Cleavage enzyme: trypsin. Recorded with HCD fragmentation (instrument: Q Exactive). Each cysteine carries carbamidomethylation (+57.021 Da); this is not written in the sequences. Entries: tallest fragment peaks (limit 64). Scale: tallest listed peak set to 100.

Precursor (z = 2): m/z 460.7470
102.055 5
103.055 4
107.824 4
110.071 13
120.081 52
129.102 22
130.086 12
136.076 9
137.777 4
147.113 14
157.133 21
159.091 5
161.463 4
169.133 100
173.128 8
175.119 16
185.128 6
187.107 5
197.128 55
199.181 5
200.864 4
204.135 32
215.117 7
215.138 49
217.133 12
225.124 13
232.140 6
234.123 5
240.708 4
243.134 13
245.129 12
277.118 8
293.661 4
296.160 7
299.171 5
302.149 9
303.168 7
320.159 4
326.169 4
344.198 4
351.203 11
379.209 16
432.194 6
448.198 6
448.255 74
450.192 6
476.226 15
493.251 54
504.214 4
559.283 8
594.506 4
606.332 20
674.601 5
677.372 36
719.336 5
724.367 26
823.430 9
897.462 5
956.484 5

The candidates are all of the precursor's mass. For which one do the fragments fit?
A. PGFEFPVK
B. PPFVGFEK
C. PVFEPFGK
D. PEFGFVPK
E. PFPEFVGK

C, i.e. PVFEPFGK. The counts of b and y ions that match are 3 for A, 2 for B, 8 for C, 2 for D and 4 for E.

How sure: 99%
Peak assignments: {"y1": 147.113, "y2": 204.135, "y3": 351.203, "y4": 448.255, "y6": 724.367, "y7": 823.430, "b2": 197.128, "b3": 344.198, "y1-18": 129.102, "y1-17": 130.086, "y2-17": 187.107, "y5-18": 559.283, "a2": 169.133, "internal PF-28": 217.133, "internal PF": 245.129, "internal FE": 277.118, "internal PFG": 302.149, "immonium E": 102.055, "immonium F": 120.081}